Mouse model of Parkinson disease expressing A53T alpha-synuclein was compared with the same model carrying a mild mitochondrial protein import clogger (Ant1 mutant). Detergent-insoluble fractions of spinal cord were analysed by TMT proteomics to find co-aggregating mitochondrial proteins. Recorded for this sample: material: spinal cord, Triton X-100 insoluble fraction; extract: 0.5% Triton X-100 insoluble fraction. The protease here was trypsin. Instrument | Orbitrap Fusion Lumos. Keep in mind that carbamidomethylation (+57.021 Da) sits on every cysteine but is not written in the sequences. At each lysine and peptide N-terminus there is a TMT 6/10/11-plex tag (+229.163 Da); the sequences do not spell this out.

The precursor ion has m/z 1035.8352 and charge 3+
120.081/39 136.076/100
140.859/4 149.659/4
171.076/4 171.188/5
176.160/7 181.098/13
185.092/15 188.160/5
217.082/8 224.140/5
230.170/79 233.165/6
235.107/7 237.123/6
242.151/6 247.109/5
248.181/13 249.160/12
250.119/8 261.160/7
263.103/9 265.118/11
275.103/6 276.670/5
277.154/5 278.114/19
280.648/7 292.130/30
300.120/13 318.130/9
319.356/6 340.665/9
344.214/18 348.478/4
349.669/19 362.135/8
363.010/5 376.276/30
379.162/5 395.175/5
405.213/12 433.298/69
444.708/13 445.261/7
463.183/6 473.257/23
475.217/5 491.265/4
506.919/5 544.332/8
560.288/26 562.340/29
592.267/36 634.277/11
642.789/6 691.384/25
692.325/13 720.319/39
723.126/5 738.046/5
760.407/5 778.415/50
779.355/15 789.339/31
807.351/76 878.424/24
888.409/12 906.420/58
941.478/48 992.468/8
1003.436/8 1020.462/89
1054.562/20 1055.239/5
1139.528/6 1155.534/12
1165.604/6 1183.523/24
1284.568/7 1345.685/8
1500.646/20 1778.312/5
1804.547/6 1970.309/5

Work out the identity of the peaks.
120.081 → imm F
136.076 → imm Y
217.082 → internal ES
230.170 → cleaved tag
233.165 → internal FI-CO
235.107 → internal DF-CO
237.123 → internal YT-CO
242.151 → internal QL
247.109 → internal YT-H2O
249.160 → internal IY-CO
250.119 → internal NY-CO
261.160 → internal FI
263.103 → internal DF
265.118 → internal YT
277.154 → internal IY
278.114 → internal NY
292.130 → internal YQ
300.120 → internal TTD-H2O
318.130 → internal TTD
344.214 → b1
376.276 → y1
379.162 → internal NYT
405.213 → internal IYQ
433.298 → y2
445.261 → a2
473.257 → b2
544.332 → y3-H2O
560.288 → b3
562.340 → y3
691.384 → y4
692.325 → a4
720.319 → b4
760.407 → y5-H2O
778.415 → y5
779.355 → a5
789.339 → b5-H2O
807.351 → b5
878.424 → a6
888.409 → b6-H2O
906.420 → b6
941.478 → y6
992.468 → a7
1003.436 → b7-NH3
1020.462 → b7
1054.562 → y7
1155.534 → a8
1165.604 → y8-NH3
1183.523 → b8
1284.568 → b9
1345.685 → y9
1500.646 → b11

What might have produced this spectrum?
NESCSVNYTTDFIYQLYSEEGK, near certain

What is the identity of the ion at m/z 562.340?
The peak at m/z 562.340 is the ion y3, which here means the last 3 residues (EGK), charge 1+.

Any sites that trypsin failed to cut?
No missed cleavages.